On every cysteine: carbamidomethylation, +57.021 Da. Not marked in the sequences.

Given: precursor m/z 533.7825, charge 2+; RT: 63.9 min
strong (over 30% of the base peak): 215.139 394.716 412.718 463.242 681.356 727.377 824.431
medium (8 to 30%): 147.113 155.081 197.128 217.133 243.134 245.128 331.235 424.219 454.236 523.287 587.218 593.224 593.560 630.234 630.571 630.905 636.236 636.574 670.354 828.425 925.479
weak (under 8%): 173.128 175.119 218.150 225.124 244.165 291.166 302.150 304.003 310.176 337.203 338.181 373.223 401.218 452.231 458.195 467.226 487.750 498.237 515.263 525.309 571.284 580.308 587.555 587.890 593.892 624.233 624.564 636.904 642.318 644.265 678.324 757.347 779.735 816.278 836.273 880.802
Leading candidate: ELPGFVNYK (99%)
PTMs: none | Theoretical neutral mass: 1065.5495 Da | Share of listed intensity explained: 42% | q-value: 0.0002 | Neutral mass: 1065.550 Da | Order not shown by the fragments: E1-L2
Marked peaks: y1 at 147.113, y2 at 310.176, y3 at 424.219, y4 at 523.287, y5 at 670.354, y6 at 727.377, y7 at 824.431, y7++ at 412.718, b2 at 243.134, b2-H2O at 225.124, a2 at 215.139, int. PGF at 302.150, int. PGFV at 401.218, int. PGFVN at 515.263, int. PGFVNY at 678.324

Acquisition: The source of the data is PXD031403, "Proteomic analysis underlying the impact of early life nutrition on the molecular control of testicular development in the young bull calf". Organism: Bos taurus. Conditions of this sample: material: testes parenchyma. Digestion enzyme: trypsin. Fragment spectra were generated by HCD and measured on Q Exactive.